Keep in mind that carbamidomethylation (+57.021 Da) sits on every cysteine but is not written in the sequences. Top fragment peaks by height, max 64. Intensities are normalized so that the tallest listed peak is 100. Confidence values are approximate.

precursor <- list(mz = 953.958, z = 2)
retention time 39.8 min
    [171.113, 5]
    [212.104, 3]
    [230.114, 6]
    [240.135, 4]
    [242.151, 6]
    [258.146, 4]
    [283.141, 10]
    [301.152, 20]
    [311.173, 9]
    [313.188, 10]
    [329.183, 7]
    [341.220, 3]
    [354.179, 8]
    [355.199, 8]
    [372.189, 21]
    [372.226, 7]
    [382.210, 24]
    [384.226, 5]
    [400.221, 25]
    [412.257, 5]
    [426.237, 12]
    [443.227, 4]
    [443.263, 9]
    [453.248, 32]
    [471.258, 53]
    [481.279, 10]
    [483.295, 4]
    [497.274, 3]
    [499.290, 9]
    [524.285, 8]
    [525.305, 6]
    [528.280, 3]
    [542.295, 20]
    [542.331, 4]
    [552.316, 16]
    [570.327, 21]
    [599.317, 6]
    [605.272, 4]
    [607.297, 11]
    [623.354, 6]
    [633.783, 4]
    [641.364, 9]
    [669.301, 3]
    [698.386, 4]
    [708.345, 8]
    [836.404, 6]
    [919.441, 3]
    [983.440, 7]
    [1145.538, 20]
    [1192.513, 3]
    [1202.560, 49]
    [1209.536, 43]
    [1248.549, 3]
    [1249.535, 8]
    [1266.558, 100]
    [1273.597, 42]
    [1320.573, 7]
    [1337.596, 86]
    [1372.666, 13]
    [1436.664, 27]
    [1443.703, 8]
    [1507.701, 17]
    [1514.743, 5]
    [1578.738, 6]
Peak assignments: 607.297 y5; 708.345 y6 +T; 836.404 y7 +Q; 983.440 y8 +M[+15.9949]; 1209.536 y10 +PE; 605.272 y10 2+; 1266.558 y11 +G; 633.783 y11 2+; 1337.596 y12 +A; 669.301 y12 2+; 1436.664 y13 +V; 1507.701 y14 +A; 1578.738 y15 +A; 171.113 b2 +VA; 258.146 b3 +S; 329.183 b4 +A; 400.221 b5 +A; 471.258 b6 +A; 570.327 b7 +V; 641.364 b8 +A; 698.386 b9 +G; 919.441 y8-CH4SO; 1145.538 y10-CH4SO; 1192.513 y10-NH3; 1202.560 y11-CH4SO; 1248.549 y11-H2O; 1249.535 y11-NH3; 1273.597 y12-CH4SO; 1320.573 y12-NH3; 1372.666 y13-CH4SO; 1443.703 y14-CH4SO; 1514.743 y15-CH4SO; 240.135 b3-H2O; 311.173 b4-H2O; 382.210 b5-H2O; 453.248 b6-H2O; 552.316 b7-H2O; 623.354 b8-H2O; 372.226 a5; 443.263 a6; 542.331 a7; 212.104 internal QT-H2O; 230.114 internal QT; 242.151 internal AAV; 301.152 internal ASAA; 313.188 internal AAAV
Peptide matches:
  VASAAAVAGPEM[+15.9949]QTGRNNF: 99%
PTMs: oxidation on M12
Molecular formula: C79H127N25O28S
Bond coverage: 12 of 18
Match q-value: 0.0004
Taxon: Homo sapiens
Residues the ladder does not order: V1-A2, P10-E11, G15-F19

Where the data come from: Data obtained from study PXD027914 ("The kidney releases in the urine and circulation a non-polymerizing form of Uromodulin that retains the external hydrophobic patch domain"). The sample analysed here came from Homo sapiens. Sample details: method: Orbitrap Fusion Lumos, chymotrypsin digest, EThcD. The protease used was chymotrypsin. Peptides were fragmented with HCD.